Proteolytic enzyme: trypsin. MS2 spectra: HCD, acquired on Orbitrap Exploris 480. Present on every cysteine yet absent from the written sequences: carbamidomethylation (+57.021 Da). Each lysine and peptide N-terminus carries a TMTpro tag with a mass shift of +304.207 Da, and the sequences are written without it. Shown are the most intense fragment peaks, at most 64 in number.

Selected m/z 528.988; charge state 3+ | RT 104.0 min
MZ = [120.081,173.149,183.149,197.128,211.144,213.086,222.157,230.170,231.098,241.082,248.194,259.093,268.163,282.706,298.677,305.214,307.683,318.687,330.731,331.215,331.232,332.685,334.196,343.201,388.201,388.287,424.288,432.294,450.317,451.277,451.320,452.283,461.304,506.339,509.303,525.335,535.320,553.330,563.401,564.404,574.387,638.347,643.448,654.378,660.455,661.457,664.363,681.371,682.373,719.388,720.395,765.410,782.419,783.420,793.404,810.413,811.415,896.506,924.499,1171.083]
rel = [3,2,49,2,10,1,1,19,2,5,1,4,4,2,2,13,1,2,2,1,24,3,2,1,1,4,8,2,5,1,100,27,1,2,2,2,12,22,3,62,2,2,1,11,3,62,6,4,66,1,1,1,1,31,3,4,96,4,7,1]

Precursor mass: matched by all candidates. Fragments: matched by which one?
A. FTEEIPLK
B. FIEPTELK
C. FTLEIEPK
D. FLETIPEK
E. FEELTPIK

Which one? A, FTEEIPLK. Counting the matched b and y ions gives 10 for A, 4 for B, 3 for C, 2 for D and 7 for E.

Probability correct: 0.99
Matched peaks:
120.081,imm. F
183.149,internal-IP-CO
211.144,internal-IP
213.086,internal-TE-H2O
231.098,internal-TE
241.082,internal-EE-H2O
259.093,internal-EE
282.706,y2++
305.214,cleaved tag
331.232,y3++
424.288,a1
451.320,y1
452.283,b1
525.335,a2
535.320,b2-H2O
553.330,b2
564.404,y2
643.448,y3-H2O
654.378,a3
661.457,y3
664.363,b3-H2O
682.373,b3
783.420,a4
793.404,b4-H2O
811.415,b4
896.506,a5
924.499,b5